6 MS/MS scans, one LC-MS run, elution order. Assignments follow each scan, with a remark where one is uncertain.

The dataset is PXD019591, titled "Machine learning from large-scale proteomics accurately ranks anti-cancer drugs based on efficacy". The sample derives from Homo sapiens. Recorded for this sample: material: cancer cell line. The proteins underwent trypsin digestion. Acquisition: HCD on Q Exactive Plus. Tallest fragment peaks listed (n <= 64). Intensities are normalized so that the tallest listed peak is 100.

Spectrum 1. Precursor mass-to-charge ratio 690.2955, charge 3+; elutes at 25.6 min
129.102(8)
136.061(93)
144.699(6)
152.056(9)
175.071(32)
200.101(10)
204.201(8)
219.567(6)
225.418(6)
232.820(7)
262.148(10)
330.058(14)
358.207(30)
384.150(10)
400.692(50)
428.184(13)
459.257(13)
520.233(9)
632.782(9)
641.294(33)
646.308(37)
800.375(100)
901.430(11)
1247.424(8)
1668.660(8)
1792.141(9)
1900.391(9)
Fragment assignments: y1-18 at 129.102; y3 at 358.207; y7^2 at 400.692; y4 at 459.257; y7 at 800.375; y8 at 901.430
Proposed peptide: DS[Phospho]PSKSSAEAQTPEDTPNK
Assignment confidence: very weak, 35%
Not ruled out: DSPS[Phospho]KSSAEAQTPEDTPNK, very weak, 10%; DSPSKSS[Phospho]AEAQTPEDTPNK, very weak, 5%; DSPSKS[Phospho]SAEAQTPEDTPNK, very weak, 5%
The fragments leave the site open.

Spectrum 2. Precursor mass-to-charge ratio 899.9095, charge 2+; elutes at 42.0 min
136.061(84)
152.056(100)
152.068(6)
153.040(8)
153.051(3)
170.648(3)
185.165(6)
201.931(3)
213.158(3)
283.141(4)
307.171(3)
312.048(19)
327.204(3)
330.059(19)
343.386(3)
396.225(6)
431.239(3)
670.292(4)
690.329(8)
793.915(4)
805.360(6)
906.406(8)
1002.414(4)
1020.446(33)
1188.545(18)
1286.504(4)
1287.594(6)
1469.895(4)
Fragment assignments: a2 at 185.165; b2 at 213.158; b3 at 327.204; b4-18 at 396.225; y3 at 431.239; y5 at 690.329; y6 at 805.360; y7 at 906.406; y8 at 1020.446; y10-98 at 1188.545; y10 at 1286.504; y11-98 at 1287.594
Proposed peptide: LVNSVS[Phospho]VNTDC[Carbamidomethyl]VQQR
Assignment confidence: very strong, 99%
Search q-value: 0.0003

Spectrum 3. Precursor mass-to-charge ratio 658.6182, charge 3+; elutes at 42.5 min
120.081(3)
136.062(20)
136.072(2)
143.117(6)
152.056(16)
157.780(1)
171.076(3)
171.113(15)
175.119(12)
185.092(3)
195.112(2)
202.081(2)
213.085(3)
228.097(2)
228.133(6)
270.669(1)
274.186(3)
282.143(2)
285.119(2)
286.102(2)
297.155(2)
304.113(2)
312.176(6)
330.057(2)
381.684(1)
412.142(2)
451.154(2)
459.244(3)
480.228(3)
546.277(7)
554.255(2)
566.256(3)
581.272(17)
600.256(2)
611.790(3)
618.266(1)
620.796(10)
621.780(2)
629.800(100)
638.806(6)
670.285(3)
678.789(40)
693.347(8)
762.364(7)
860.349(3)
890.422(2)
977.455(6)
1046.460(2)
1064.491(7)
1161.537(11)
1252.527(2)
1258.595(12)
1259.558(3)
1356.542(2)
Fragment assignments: Imm-F at 120.081; a2 at 143.117; b2 at 171.113; y1 at 175.119; int PS at 185.092; int PP at 195.112; int GGS at 202.081; int DP at 213.085; b3 at 228.133; int PPS at 282.143; int TSD-18 at 286.102; b4-18 at 297.155; int TSD at 304.113; y2 at 312.176; y6-98^2 at 381.684; y3 at 459.244; y4 at 546.277; y10-98^2 at 581.272; b7-18 at 600.256; b7 at 618.266; y11-98^2 at 629.800; y11-17^2 at 670.285; y11^2 at 678.789; y5 at 693.347; y6-98 at 762.364; y6 at 860.349; y7-98 at 890.422; y8-98 at 977.455; y9-98 at 1064.491; y10-98 at 1161.537; y11-98 at 1258.595
Proposed peptide: LGGSTSDPPSSQS[Phospho]FSFHR
Assignment confidence: very strong, 99%
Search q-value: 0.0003

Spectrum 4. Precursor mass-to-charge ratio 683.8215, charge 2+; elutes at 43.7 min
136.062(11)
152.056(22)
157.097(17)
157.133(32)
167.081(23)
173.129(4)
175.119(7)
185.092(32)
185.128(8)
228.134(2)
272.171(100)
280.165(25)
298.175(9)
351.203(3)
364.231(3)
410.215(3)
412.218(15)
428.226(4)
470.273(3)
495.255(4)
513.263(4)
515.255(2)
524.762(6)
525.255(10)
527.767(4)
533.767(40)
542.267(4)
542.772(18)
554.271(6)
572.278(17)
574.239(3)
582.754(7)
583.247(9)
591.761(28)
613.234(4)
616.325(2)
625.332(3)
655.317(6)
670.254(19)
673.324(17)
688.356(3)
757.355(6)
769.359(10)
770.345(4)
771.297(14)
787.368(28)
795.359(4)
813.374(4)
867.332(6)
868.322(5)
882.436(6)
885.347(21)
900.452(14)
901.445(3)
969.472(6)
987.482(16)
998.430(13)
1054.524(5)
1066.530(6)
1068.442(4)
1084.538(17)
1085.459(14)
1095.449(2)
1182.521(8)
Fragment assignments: int PS-28 at 157.097; a2 at 157.133; int PS-18 at 167.081; y1 at 175.119; int PS at 185.092; b2 at 185.128; int LN at 228.134; y2 at 272.171; int LPS-18 at 280.165; int LPS at 298.175; b4-18 at 351.203; int PSLN at 412.218; y4-98 at 428.226; int PSLNT at 513.263; y5-98 at 515.255; y11-98^2 at 542.772; y6-98 at 572.278; y11-18^2 at 582.754; y11-17^2 at 583.247; y11^2 at 591.761; y5 at 613.234; y6 at 670.254; y7-98 at 673.324; y7 at 771.297; y8-98 at 787.368; y8-18 at 867.332; y8-17 at 868.322; y8 at 885.347; y9-98 at 900.452; y10-98 at 987.482; y9 at 998.430; y10-17 at 1068.442; y11-98 at 1084.538; y10 at 1085.459; y11 at 1182.521
Proposed peptide: ALPSLNTGSSS[Phospho]PR
Assignment confidence: strong, 90%
Not ruled out: ALPSLNTGSS[Phospho]SPR, very weak, 5%
The fragments leave the site open.
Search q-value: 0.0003

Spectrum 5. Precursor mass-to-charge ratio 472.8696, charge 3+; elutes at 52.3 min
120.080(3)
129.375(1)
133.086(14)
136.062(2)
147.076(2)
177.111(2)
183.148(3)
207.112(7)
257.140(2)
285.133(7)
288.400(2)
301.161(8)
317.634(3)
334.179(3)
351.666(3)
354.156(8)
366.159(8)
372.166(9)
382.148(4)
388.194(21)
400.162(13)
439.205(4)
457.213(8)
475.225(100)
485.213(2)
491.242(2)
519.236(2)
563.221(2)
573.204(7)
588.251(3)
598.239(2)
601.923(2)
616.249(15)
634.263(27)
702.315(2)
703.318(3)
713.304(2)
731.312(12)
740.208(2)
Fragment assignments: Imm-F at 120.080; a2 at 207.112; int FH-28 at 257.140; int FH at 285.133; y3-98 at 301.161; b5^2 at 317.634; b3-18 at 354.156; b6^2 at 366.159; b3 at 372.166; y4-98 at 388.194; int HFD at 400.162; b8-18^2 at 457.213; y5-98 at 475.225; a4 at 491.242; b4 at 519.236; y5 at 573.204; b5-18 at 616.249; b5 at 634.263; a6 at 703.318; b6-18 at 713.304; b6 at 731.312
Proposed peptide: SFHFDPLSSGS[Phospho]R
Assignment confidence: strong, 90%
Not ruled out: SFHFDPLSS[Phospho]GSR, very weak, 10%
The fragments leave the site open.

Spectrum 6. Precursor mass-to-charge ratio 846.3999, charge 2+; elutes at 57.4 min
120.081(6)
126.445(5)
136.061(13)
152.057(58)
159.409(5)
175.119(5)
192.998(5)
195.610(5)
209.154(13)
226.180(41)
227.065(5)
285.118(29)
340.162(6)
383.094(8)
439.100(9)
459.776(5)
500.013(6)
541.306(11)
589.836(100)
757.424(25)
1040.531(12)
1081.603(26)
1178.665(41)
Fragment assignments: y1 at 175.119; b3-98 at 285.118; b3 at 383.094; y11^2 at 541.306; y12^2 at 589.836; y8 at 757.424; y11 at 1081.603; y12 at 1178.665
Proposed peptide: S[Phospho]NTMPPNLGNAGLLGR
Assignment confidence: moderate, 75%
Not ruled out: SNT[Phospho]MPPNLGNAGLLGR, very weak, 15%
The fragments leave the site open.